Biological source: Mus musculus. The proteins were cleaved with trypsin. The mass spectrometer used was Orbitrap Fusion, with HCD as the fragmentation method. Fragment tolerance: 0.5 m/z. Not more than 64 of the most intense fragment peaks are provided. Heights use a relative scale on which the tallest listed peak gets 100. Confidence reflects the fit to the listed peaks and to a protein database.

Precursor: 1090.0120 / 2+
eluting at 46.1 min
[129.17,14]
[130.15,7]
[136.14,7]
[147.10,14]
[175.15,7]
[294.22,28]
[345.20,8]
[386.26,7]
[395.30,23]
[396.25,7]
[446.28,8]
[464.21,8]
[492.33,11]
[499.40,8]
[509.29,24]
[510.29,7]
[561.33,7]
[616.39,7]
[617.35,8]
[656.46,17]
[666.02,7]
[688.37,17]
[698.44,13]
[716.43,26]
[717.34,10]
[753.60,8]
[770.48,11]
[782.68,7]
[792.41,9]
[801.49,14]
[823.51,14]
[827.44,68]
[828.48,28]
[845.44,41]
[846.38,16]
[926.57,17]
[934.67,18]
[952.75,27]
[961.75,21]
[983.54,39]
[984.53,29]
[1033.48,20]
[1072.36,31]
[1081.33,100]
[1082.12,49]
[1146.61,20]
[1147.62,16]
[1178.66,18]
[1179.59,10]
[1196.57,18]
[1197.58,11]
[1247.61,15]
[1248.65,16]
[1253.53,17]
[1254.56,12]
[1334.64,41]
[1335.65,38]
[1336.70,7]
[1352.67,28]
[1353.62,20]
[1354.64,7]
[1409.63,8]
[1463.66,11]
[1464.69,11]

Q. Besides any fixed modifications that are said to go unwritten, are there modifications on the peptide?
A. None.

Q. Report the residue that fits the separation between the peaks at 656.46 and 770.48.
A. The gap comes to 114.02. The residue that fits is asparagine (N), residue mass 114.04.

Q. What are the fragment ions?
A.
* 129.17 = a2 or y1-H2O
* 136.14 = immonium Y
* 147.10 = y1
* 294.22 = y2
* 345.20 = b4
* 395.30 = y3
* 396.25 = y3 isotope
* 464.21 = a5
* 492.33 = b5
* 509.29 = y4
* 510.29 = y4 isotope
* 561.33 = b6-H2O
* 656.46 = y5
* 688.37 = a7
* 698.44 = b7-H2O
* 716.43 = b7
* 717.34 = b7 isotope
* 770.48 = y6
* 827.44 = y7
* 828.48 = y7 isotope
* 845.44 = b8
* 846.38 = b8 isotope
* 926.57 = y8
* 961.75 = y17++
* 983.54 = y9
* 984.53 = y9 isotope
* 1033.48 = b10
* 1081.33 = prec-H2O++
* 1146.61 = y10
* 1147.62 = y10 isotope
* 1196.57 = b11
* 1197.58 = b11 isotope
* 1247.61 = y11
* 1253.53 = b12
* 1254.56 = b12 isotope
* 1334.64 = y12
* 1335.65 = y12 isotope
* 1352.67 = b13
* 1353.62 = b13 isotope
* 1409.63 = b14
* 1463.66 = y13
* 1464.69 = y13 isotope

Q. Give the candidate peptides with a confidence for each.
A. VGTSFSHESTYGVGNFNTFK, 99%